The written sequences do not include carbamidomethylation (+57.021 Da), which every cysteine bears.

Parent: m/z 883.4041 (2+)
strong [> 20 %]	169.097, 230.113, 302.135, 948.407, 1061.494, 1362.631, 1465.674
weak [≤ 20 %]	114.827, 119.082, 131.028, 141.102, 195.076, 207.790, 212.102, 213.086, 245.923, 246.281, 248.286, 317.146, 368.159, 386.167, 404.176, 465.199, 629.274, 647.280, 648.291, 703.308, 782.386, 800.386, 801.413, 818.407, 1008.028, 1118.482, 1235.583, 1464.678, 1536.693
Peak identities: 302.135 is y3, 465.199 is y4, 703.308 is y6, 948.407 is y9, 1061.494 is y10, 1362.631 is y13, 1536.693 is y15, 230.113 is b2, 317.146 is b3, 404.176 is b4, 648.291 is b6, 818.407 is b8, 1464.678 is b14, 212.102 is b2-H2O, 213.086 is b2-NH3, 386.167 is b4-H2O, 800.386 is b8-H2O, 141.102 is int(PA-CO), 169.097 is int(PA)
Putative IDs:
- TQSSPFGIGTSHTYPAD (0.99)
Monoisotopic mass: 1764.7955 Da
Residues whose order the peaks leave open: T1-Q2, P5-F6, G9-S11, H12-T13, P15-D17

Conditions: Sample species: Homo sapiens. Frag. method: HCD.